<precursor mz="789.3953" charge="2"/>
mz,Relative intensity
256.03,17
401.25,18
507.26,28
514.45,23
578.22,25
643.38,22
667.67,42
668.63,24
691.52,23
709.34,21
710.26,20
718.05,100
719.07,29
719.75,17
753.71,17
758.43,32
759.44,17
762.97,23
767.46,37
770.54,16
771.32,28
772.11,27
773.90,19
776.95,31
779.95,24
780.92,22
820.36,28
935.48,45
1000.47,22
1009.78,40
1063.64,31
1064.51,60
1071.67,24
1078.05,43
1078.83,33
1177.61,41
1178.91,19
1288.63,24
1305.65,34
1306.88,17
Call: (cam)-SKQLEDELATMQK, probability 40% / SK(cam)QLEDELATMQK, probability 35%
The doubt is over which residue is modified.
Precursor neutral mass: 1576.776 Da
What each peak is (first sequence):
256.03  b2-17
401.25  b3
507.26  y4
514.45  b4
578.22  y5
643.38  b5
691.52  y6
758.43  b6
759.44  b6 13C
820.36  y7
935.48  y8
1000.47  b8
1064.51  y9
1071.67  b9
1177.61  y10
1288.63  y11-17
1305.65  y11

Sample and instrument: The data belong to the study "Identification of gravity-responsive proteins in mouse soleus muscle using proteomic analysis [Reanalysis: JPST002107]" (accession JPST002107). organism=Mus musculus. The sample: strain: C57BL/6J; material: soleus muscle; treatment: hypergravity. Digestion of the proteins employed trypsin. Instrument | LTQ Orbitrap Elite. Fragment masses are of low resolution, good to about 0.5 m/z.